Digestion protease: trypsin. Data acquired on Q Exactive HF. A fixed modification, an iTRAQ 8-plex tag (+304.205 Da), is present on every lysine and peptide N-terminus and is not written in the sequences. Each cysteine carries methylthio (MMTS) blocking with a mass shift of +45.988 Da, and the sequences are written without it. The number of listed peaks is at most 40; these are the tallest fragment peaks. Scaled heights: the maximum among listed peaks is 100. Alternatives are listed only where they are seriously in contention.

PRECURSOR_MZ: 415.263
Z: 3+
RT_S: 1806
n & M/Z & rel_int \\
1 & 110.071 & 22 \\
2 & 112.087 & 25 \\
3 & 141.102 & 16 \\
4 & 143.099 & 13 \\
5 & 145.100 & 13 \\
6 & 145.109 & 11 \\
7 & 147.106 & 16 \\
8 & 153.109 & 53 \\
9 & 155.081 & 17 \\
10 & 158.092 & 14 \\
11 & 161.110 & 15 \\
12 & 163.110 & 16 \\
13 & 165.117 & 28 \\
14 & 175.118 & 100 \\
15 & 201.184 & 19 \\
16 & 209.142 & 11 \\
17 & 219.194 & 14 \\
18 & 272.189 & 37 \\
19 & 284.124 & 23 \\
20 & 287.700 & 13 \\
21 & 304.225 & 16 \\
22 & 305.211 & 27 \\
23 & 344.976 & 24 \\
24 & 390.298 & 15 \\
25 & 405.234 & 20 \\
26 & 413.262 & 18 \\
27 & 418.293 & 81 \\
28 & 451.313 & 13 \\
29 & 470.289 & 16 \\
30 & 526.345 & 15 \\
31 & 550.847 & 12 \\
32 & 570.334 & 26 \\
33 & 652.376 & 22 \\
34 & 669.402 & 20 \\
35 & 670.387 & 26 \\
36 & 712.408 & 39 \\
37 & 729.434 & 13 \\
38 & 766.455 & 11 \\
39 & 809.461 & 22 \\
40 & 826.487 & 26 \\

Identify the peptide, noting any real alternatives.
LPGEIVRR, 99%

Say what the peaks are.
y1+: 175.118
b1+: 418.293
y6-NH3+: 712.408
y4++: 272.189
tag ion: 305.211
y7+: 826.487
imm. R-NH3: 112.087
internal PGE: 284.124
internal PGEIVR: 652.376
y7-NH3+: 809.461
y7-NH3++: 405.234
y3-NH3+: 413.262
internal PG: 155.081
a1+: 390.298
y4-NH3+: 526.345
y1-NH3+: 158.092
y6+: 729.434

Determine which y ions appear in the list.
y1, y4, y6 and y7.

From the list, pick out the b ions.
b1.